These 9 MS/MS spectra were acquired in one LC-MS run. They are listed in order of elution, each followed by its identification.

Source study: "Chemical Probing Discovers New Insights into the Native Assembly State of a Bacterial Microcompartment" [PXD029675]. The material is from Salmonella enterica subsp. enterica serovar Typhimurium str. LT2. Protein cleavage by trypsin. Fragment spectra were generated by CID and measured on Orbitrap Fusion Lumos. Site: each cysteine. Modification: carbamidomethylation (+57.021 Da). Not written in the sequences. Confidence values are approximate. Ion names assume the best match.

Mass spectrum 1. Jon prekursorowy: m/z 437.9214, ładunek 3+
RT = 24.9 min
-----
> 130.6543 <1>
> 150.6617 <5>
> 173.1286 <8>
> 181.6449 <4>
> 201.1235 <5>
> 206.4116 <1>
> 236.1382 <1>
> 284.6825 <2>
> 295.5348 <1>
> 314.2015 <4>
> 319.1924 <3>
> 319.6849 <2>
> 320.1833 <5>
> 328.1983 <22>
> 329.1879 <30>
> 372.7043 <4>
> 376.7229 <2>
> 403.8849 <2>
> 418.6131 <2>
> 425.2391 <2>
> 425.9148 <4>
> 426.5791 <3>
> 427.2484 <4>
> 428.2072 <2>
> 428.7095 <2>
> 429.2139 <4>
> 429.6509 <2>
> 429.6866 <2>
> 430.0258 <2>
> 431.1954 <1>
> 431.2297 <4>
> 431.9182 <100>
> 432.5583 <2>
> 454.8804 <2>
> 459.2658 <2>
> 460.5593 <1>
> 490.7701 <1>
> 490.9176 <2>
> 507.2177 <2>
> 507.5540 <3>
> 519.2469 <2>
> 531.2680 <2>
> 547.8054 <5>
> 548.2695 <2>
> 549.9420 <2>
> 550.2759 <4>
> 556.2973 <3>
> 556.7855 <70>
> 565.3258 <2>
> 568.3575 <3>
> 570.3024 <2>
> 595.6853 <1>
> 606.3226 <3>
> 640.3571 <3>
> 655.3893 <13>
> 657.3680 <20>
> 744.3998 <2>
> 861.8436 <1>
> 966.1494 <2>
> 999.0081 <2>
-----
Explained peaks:
b5++ 284.6825
b6-H2O++ 319.1924
b6-NH3++ 319.6849
y6-H2O++ 320.1833
b6++ 328.1983
y6++ 329.1879
y7++ 372.7043
b7++ 376.7229
b8++ 427.2484
p-H2O+++ 431.9182
y4+ 459.2658
b5+ 568.3575
b6+ 655.3893
y6+ 657.3680
y7+ 744.3998
Best candidate: ALRQVSPTGNIR
Certainty: 90%

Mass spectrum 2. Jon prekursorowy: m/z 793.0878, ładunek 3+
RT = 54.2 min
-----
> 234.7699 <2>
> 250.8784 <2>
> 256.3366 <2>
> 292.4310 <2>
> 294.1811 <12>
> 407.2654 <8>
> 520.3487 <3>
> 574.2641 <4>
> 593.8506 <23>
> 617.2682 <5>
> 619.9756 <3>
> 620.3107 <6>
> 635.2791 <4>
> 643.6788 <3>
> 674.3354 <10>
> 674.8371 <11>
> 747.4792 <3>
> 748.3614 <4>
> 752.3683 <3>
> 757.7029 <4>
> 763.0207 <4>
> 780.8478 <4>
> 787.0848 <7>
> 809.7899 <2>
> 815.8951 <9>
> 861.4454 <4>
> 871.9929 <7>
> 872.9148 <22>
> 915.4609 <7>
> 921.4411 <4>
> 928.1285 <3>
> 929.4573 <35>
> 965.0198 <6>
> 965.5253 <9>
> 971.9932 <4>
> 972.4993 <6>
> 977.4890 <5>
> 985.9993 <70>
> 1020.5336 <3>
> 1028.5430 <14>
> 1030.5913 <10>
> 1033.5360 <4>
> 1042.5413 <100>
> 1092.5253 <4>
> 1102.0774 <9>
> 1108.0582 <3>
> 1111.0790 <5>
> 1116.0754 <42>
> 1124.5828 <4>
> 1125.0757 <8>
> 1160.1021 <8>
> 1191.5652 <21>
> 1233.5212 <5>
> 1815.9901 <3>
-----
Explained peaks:
y2+ 294.1811
y3+ 407.2654
y4+ 520.3487
y10++ 593.8506
b5-H2O+ 617.2682
b5+ 635.2791
b11++ 674.3354
b11++ isotope 674.8371
y6+ 747.4792
b6+ 748.3614
p-H2O+++ 787.0848
b14++ 815.8951
b7+ 861.4454
y15++ 871.9929
b15++ 872.9148
b16++ 929.4573
y17++ 965.0198
y17++ isotope 965.5253
b17-NH3++ 977.4890
b17++ 985.9993
y18-H2O++ 1020.5336
y9+ 1030.5913
b18-H2O++ 1033.5360
b18++ 1042.5413
y19-H2O++ 1102.0774
y19++ 1111.0790
b19++ 1116.0754
b10+ 1191.5652
Best candidate: RYEGEILQSDRPGENILLFK
Certainty: 99%

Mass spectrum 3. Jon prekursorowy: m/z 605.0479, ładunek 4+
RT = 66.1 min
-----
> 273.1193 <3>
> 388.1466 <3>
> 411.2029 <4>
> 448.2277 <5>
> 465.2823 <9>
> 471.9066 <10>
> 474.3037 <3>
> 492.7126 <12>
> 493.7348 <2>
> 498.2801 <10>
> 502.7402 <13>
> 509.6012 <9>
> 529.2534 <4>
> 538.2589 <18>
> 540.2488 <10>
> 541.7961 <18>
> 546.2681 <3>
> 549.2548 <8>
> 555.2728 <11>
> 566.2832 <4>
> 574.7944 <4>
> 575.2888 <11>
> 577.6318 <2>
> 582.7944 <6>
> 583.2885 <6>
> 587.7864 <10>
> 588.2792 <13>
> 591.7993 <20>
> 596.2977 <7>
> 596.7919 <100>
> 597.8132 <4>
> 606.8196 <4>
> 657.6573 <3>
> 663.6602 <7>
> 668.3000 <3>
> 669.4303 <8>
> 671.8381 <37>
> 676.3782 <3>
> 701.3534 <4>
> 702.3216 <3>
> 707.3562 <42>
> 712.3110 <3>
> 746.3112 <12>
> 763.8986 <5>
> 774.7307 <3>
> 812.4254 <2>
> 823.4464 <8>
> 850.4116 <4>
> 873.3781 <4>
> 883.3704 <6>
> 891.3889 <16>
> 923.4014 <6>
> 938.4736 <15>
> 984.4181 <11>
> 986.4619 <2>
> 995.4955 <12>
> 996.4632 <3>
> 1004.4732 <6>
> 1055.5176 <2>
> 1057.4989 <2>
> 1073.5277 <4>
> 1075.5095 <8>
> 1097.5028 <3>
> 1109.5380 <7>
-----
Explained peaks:
b3-H2O+ 411.2029
y12+++ 448.2277
y13+++ 471.9066
y9++ 498.2801
y14+++ 509.6012
b4-H2O+ 540.2488
y10++ 541.7961
y16+++ 577.6318
y18+++ 663.6602
y6+ 669.4303
y12++ 671.8381
y19+++ 701.3534
y13++ 707.3562
y14++ 763.8986
b7-H2O+ 873.3781
b7+ 891.3889
b8-H2O+ 986.4619
b8+ 1004.4732
b9-H2O+ 1057.4989
b9+ 1075.5095
Best candidate: EWIEEGFIAMESPNDPKPSIK
Certainty: 90%

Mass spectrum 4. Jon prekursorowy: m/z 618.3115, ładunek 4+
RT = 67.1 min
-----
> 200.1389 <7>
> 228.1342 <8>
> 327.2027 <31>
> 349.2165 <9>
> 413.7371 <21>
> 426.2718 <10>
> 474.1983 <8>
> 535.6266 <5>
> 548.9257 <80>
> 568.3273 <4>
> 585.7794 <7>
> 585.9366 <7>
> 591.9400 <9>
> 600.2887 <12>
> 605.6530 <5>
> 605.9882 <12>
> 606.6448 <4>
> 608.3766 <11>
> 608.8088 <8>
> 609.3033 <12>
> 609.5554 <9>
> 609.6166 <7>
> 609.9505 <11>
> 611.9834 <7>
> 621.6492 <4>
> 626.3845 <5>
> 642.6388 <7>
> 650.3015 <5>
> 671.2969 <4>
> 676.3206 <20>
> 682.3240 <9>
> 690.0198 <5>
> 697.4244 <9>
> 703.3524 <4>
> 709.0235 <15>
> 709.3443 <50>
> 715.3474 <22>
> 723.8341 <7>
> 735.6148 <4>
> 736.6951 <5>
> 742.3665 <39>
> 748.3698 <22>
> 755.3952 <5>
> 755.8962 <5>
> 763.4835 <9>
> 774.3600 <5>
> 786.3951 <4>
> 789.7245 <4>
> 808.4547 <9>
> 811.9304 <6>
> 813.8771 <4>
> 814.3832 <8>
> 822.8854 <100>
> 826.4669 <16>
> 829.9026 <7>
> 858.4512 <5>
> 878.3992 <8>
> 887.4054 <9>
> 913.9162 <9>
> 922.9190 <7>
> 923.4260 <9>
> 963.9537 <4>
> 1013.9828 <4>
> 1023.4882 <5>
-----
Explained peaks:
a2+ 200.1389
b2+ 228.1342
b3+ 327.2027
b4+ 426.2718
y14+++ 548.9257
y10++ 585.7794
y15+++ 591.9400
b6-H2O+ 608.3766
b6+ 626.3845
y11++ 650.3015
y18+++ 682.3240
b7+ 697.4244
y19+++ 715.3474
y12++ 723.8341
y20+++ 748.3698
y13++ 774.3600
b8-H2O+ 808.4547
y14-H2O++ 813.8771
y14-H2O++ isotope 814.3832
y14++ 822.8854
b8+ 826.4669
y15-H2O++ 878.3992
y15++ 887.4054
y16-H2O++ 913.9162
y16++ 922.9190
y16++ isotope 923.4260
y17-NH3++ 963.9537
y18-H2O++ 1013.9828
Best candidate: NLVVTVAEPTFEATQQMMAHPR
Certainty: 90%

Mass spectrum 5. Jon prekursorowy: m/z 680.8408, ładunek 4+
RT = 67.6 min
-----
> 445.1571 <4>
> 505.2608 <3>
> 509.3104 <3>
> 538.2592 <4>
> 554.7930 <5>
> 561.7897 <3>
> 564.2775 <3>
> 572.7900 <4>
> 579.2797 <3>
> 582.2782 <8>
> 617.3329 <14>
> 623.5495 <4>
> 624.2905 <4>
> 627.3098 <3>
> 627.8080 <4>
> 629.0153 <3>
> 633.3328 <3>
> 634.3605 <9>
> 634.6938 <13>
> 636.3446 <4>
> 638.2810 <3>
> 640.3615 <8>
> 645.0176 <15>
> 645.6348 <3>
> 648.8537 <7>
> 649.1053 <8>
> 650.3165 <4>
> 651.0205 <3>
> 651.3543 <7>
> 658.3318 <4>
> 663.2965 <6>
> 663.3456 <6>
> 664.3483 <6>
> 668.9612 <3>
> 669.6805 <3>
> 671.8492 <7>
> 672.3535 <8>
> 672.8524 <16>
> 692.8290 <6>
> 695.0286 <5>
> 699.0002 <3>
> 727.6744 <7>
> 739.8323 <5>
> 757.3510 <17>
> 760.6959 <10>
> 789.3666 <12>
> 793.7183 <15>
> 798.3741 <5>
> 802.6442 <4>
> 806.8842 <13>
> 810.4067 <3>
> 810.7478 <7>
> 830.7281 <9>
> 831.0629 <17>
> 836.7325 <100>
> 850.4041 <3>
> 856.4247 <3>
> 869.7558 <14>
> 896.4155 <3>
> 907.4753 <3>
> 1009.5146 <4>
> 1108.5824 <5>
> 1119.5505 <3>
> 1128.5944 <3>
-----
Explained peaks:
b9++ 505.2608
y13+++ 538.2592
b10++ 554.7930
y9++ 561.7897
y10++ 627.3098
y10++ isotope 627.8080
y11++ 692.8290
y18+++ 727.6744
y12++ 757.3510
y19+++ 760.6959
y20+++ 793.7183
y13-NH3++ 798.3741
y13++ 806.8842
y21+++ 836.7325
y14++ 856.4247
y22+++ 869.7558
b9+ 1009.5146
b10+ 1108.5824
Best candidate: IVEVVSHMNVVEMMMAMQKMRAR
Certainty: 99%

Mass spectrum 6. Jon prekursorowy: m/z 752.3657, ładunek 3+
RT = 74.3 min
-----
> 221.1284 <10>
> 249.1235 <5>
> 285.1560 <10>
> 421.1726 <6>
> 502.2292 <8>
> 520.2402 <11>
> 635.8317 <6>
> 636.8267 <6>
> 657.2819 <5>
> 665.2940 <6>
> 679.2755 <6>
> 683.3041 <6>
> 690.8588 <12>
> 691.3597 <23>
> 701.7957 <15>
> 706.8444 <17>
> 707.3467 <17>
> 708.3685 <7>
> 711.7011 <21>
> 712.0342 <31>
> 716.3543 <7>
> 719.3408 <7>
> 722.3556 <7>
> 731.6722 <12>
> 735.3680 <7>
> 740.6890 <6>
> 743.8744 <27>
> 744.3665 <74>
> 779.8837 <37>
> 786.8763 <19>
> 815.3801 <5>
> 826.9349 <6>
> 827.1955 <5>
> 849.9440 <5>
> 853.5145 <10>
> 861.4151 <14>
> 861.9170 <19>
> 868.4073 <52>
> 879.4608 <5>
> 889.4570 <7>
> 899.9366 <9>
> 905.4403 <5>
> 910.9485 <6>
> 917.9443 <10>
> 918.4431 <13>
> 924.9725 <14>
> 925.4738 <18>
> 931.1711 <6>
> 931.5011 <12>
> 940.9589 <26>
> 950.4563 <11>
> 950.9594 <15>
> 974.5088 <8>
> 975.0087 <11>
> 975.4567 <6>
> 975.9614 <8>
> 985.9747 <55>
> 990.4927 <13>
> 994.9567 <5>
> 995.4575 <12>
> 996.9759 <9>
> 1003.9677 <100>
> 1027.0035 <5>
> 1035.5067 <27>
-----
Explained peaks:
a2+ 221.1284
b2+ 249.1235
b4+ 421.1726
b5-H2O+ 502.2292
b5+ 520.2402
b6-H2O+ 665.2940
b6+ 683.3041
y14++ 786.8763
y15++ 868.4073
y16++ 917.9443
y16++ isotope 918.4431
y17++ 975.4567
y17++ isotope 975.9614
y18-H2O++ 994.9567
y18-NH3++ 995.4575
y18++ 1003.9677
Best candidate: TFGDVYANEAGHIELQYTAR
Certainty: 85%
Other candidates: another sequence or form (15%)

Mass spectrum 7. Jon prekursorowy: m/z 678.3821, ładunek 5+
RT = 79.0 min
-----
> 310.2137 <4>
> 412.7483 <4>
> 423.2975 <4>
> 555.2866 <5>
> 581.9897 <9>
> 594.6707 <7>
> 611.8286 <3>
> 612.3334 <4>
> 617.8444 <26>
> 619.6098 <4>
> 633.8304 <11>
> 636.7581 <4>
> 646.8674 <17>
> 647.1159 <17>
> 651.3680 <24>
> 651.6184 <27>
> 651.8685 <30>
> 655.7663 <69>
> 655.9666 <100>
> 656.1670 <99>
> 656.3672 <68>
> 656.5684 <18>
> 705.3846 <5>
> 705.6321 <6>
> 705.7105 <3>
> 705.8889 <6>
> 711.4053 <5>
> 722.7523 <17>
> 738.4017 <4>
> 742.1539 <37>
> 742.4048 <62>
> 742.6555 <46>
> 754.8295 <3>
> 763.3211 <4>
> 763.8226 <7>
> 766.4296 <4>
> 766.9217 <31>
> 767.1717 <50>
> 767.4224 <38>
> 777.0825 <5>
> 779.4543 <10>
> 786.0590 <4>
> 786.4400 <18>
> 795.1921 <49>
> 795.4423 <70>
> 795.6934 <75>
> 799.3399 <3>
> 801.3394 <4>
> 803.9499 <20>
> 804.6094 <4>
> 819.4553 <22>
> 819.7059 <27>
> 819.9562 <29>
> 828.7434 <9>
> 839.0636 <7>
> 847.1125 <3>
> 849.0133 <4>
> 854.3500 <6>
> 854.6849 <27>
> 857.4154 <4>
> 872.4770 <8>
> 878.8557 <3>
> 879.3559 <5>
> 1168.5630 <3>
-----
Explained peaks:
b4+ 423.2975
b10++ 555.2866
y16+++ 581.9897
b16+++ 594.6707
b11++ 611.8286
b11++ isotope 612.3334
y11++ 646.8674
y30^5 655.7663
y30^5 isotope 655.9666
y30^5 2nd isotope 656.1670
y30^5 3rd isotope 656.3672
y20+++ 722.7523
b14++ 766.4296
y22+++ 779.4543
b7+ 786.4400
y15-NH3++ 795.4423
y15++ 803.9499
y16++ 872.4770
Best candidate: LPLVFTDEHGLPLVLHAGSVLSYRDVALLSR
Certainty: 90%

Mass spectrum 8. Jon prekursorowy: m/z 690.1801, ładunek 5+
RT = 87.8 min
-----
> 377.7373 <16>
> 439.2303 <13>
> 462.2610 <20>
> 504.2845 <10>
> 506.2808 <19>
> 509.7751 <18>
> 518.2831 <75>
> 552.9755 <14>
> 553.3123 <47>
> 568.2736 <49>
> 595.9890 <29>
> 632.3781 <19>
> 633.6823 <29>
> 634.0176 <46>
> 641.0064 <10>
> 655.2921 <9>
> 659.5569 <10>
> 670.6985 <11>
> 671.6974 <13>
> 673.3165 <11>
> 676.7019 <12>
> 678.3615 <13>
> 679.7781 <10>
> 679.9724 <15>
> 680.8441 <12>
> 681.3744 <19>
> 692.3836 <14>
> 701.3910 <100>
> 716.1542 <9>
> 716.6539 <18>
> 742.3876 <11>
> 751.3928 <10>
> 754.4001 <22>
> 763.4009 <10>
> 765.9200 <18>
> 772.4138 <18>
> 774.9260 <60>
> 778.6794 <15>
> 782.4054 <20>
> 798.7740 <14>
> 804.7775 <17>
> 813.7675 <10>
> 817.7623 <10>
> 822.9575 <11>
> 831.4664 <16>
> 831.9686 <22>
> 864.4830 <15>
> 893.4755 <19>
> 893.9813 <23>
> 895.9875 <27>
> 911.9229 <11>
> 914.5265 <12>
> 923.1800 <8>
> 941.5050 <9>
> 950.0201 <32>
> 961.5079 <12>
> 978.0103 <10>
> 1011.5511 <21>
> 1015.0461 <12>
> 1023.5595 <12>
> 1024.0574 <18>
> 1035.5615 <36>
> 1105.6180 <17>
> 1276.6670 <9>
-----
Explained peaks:
y3+ 439.2303
b10-NH3++ 509.7751
b10++ 518.2831
y9++ 553.3123
y4+ 568.2736
y12-H2O++ 692.3836
y12++ 701.3910
y13-H2O++ 765.9200
b15++ 772.4138
y13++ 774.9260
y6+ 782.4054
y14-NH3++ 822.9575
y14++ 831.4664
y14++ isotope 831.9686
b17++ 893.4755
b17++ isotope 893.9813
y15++ 895.9875
b18-NH3++ 941.5050
b18++ 950.0201
b19-NH3++ 1015.0461
b19++ 1023.5595
b19++ isotope 1024.0574
b10+ 1035.5615
y9+ 1105.6180
Best candidate: GTTVIHQQGLPPLSNLELFPQAPLLTLETYR
Certainty: 90%

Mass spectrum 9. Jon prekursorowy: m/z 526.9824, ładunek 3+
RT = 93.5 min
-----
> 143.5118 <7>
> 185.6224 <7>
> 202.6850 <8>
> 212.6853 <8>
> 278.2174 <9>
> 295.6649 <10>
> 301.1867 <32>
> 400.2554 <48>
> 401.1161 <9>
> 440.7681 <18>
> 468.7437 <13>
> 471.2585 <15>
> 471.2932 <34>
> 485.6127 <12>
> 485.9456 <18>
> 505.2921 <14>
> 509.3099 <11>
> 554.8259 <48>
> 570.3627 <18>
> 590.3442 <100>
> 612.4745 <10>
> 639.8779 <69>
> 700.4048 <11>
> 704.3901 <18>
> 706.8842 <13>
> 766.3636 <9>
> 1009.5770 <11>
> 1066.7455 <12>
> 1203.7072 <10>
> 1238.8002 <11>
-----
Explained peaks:
y3+ 301.1867
y4+ 400.2554
y5+ 471.2932
y6+ 570.3627
b10+ 1009.5770
Best candidate: IPLGMLAAIEVAVPGK
Certainty: 90%